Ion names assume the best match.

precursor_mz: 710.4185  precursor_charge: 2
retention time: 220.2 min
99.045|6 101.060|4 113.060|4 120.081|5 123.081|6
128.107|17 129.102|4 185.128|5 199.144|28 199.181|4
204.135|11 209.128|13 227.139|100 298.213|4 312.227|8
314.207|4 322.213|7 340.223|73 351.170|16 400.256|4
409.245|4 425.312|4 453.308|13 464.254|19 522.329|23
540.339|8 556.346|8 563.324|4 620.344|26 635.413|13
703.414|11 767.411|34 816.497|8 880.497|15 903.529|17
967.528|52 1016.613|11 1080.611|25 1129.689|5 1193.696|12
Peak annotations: 120.081 is F immonium, 128.107 is a(1), 129.102 is y(1)-H2O, 185.128 is int AL, 199.144 is a(2), 204.135 is y(2), 209.128 is b(2)-H2O, 227.139 is b(2), 298.213 is int ALL, 312.227 is a(3), 314.207 is int LLS, 322.213 is b(3)-H2O, 340.223 is b(3), 351.170 is y(3), 400.256 is y(4)-CH4SO, 425.312 is a(4), 453.308 is b(4), 464.254 is y(4), 522.329 is b(5)-H2O, 540.339 is b(5), 556.346 is y(6)-CH4SO, 563.324 is y(5), 620.344 is y(6), 635.413 is b(6)-H2O, 703.414 is y(7)-CH4SO, 767.411 is y(7), 816.497 is y(8)-CH4SO, 880.497 is y(8), 903.529 is y(9)-CH4SO, 967.528 is y(9), 1016.613 is y(10)-CH4SO, 1080.611 is y(10), 1193.696 is y(11)
Match: (ac)-LALLSLFGVLM(ox)GK
Reliability: fairly confident, 85%
Molecular formula: C67H114N14O17S | Precursor mass error: +1.2 ppm | Bonds covered: 10 of 12 | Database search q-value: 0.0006 | Protein: Protein purity of essence (poe, Q9VLT5) | Residues: 3183-3195

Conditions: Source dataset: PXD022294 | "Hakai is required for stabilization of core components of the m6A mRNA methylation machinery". Source species: Drosophila melanogaster. The protease used was trypsin. Mass spectrometer: Q Exactive Plus. Fragmentation method: HCD.